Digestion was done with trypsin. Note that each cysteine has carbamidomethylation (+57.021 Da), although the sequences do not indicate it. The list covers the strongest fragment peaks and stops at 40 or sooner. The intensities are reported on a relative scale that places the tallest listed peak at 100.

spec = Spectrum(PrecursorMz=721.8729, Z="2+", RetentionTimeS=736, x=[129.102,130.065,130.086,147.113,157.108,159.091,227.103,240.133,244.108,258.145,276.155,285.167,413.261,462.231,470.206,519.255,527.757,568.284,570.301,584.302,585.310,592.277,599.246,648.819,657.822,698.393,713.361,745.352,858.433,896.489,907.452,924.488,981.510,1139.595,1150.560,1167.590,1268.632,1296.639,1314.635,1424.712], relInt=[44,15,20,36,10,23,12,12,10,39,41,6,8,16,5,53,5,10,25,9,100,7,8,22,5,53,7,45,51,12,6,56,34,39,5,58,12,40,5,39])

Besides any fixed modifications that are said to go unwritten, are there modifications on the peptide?
Negative.

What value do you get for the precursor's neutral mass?
1441.731 Da, the result of (m/z minus 1.00728) times 2.

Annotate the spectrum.
147.113 -> y1 +K, 276.155 -> y2 +E, 462.231 -> y3 +W, 519.255 -> y4 +G, 745.352 -> y6 +PE, 858.433 -> y7 +L, 285.167 -> b2 +RQ, 413.261 -> b3 +K, 585.310 -> b5 +GD, 698.393 -> b6 +L, 924.488 -> b8 +PE, 981.510 -> b9 +G, 1167.590 -> b10 +W, 584.302 -> b10(2+), 1296.639 -> b11 +E, 648.819 -> b11(2+), 129.102 -> y1-H2O, 130.086 -> y1-NH3, 258.145 -> y2-H2O, 1268.632 -> y11-H2O, 568.284 -> b5-NH3, 1150.560 -> b10-NH3, 896.489 -> a8, 1139.595 -> a10, 713.361 -> p-NH3(2+), 227.103 -> PE internal, 244.108 -> GW internal, 470.206 -> PEGW internal, 599.246 -> PEGWE internal, 159.091 -> Imm-W

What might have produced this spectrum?
RQKGDLPEGWEK
Assignment confidence: very strong
Not ruled out: -

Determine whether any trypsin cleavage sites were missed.
2 missed, following R1 and K3.

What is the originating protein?
Transketolase (SMACR_04018, A0A8S8ZPE7), residues 334 to 345.

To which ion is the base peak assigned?
What appears at m/z 585.310 is b5, namely the first 5 residues (RQKGD), charge 1+.